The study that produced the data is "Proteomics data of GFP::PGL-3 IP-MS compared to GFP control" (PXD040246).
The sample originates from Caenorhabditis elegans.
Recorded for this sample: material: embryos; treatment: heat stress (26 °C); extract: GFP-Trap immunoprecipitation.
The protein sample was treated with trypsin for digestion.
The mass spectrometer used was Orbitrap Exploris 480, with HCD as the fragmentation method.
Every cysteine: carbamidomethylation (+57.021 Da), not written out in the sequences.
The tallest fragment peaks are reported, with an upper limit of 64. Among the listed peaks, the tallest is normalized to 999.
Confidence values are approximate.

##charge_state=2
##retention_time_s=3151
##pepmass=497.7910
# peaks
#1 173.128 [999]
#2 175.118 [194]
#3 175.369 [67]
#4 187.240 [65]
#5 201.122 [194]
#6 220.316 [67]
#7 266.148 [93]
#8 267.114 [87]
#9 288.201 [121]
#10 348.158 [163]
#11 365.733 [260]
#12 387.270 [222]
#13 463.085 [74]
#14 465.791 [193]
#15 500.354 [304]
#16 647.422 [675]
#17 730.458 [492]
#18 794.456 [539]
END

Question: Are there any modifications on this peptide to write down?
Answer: Yes (oxidation on M3).

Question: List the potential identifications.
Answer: SLM(+15.99)FLVLR
Probability: 99%

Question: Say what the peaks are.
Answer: 173.128 is a2 | 175.118 is y1 | 201.122 is b2 | 288.201 is y2 | 348.158 is b3 | 387.270 is y3 | 465.791 is prec-CH4SO++ | 500.354 is y4 | 647.422 is y5 | 730.458 is y6-CH4SO | 794.456 is y6

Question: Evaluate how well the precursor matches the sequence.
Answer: Error in ppm: -0.7 (calculated m/z 497.7913).

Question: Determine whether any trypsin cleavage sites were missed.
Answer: No missed cleavages.

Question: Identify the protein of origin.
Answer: Asparagine--tRNA ligase, cytoplasmic (nars-1, Q19722), residues 139 to 146.